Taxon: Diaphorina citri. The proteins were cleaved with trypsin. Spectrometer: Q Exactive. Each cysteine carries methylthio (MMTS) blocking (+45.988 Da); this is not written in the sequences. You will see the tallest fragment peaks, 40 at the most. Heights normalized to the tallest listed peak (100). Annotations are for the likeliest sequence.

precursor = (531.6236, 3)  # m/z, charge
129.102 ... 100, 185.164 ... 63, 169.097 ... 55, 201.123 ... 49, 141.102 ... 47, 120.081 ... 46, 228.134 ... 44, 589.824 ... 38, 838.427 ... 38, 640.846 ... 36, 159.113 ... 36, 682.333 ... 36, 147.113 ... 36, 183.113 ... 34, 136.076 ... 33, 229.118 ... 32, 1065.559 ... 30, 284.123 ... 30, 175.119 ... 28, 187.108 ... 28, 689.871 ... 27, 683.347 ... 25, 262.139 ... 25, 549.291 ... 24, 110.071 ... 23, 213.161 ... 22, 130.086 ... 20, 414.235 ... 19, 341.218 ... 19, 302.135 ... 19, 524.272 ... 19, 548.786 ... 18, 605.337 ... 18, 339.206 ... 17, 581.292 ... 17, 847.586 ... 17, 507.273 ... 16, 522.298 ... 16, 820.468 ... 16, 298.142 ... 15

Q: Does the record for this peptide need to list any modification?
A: Modifications to report: none.

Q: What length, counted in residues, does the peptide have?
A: The peptide is 14 residues long.

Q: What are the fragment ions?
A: 129.102 y1-H2O, 130.086 y1-NH3, 136.076 imm. Y, 147.113 y1, 201.123 a2, 229.118 b2, 262.139 y2, 284.123 int(DSV-H2O), 298.142 b3-H2O, 302.135 int(DSV), 341.218 int(LNI), 414.235 int(SVLN), 524.272 y4, 589.824 y10^2, 838.427 y7, 1065.559 y9

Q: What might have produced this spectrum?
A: LDSVLNIADKYVDK
Conf.: secure, 99%
Other possibilities: nothing close

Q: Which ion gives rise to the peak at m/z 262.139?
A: You are looking at y2 at m/z 262.139, which corresponds to the last 2 residues (DK), charge 1+.

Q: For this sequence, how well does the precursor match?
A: The theoretical value, m/z 531.6225, yields a relative error of +2.0 ppm.

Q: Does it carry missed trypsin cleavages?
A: Cleavage was missed after K10, for a total of 1.

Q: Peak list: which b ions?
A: b2.